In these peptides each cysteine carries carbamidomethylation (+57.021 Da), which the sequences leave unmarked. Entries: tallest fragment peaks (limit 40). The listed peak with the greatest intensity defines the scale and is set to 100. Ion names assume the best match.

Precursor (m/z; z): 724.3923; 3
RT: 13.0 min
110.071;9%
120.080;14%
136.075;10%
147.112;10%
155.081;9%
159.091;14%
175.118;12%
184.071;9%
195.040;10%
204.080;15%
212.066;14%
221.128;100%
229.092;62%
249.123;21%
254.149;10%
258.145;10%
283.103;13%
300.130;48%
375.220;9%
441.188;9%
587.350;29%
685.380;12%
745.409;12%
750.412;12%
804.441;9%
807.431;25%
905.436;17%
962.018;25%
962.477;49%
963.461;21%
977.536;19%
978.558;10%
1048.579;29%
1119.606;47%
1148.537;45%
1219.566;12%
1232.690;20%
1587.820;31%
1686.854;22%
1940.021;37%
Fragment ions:
175.118 → y1
587.350 → y5
750.412 → y6
807.431 → y7
977.536 → y9
1048.579 → y10
1119.606 → y11
1232.690 → y12
685.380 → y13(2+)
962.018 → y19(2+)
249.123 → b2
221.128 → a2
110.071 → immonium H
120.080 → immonium F
136.075 → immonium Y
Interpretation: TFAGNTPLHLAAGLGYPTLTR (near certain)
PTMs: none; Chemical formula: C99H155N27O28; Explained intensity: 43%; Measured neutral mass: 2170.155 Da; Order taken from the database: T1-F2, A3-L8, G13-L14, P17-T20

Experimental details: Enzyme used for proteolysis: trypsin. Instrument = Orbitrap Fusion Lumos.